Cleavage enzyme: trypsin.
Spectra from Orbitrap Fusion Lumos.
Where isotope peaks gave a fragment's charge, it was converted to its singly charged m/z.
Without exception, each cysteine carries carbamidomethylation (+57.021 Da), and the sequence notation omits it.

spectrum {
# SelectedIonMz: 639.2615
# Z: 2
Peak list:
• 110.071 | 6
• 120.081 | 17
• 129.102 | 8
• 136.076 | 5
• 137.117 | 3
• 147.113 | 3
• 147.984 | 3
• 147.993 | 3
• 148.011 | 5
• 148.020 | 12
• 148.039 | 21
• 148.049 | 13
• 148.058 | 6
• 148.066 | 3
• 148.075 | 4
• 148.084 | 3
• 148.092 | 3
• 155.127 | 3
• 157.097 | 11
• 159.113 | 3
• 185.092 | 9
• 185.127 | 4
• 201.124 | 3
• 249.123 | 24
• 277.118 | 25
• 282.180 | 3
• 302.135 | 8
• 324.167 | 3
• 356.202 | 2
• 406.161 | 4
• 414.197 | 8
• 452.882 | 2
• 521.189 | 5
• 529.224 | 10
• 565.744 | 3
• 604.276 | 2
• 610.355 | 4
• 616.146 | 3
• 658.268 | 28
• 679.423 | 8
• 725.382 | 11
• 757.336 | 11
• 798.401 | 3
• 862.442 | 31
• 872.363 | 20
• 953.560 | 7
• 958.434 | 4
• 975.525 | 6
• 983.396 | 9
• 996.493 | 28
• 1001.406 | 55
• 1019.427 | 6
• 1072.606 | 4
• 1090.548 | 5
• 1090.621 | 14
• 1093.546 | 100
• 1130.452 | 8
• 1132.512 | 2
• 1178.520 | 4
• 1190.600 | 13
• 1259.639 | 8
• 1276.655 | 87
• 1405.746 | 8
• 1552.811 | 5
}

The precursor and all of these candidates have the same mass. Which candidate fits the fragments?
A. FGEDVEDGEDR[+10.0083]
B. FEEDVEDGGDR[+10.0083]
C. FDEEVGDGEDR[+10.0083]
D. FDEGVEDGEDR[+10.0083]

Candidate B.

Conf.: near certain, 99%
Peak identities:
- imm(F), 120.081
- y1+, 185.127
- a2+, 249.123
- b2+, 277.118
- b3+, 406.161
- y4+, 414.197
- b4+, 521.189
- y5+, 529.224
- y6+, 658.268
- y7+, 757.336
- y8+, 872.363
- y9-H2O+, 983.396
- y9+, 1001.406
- y10+, 1130.452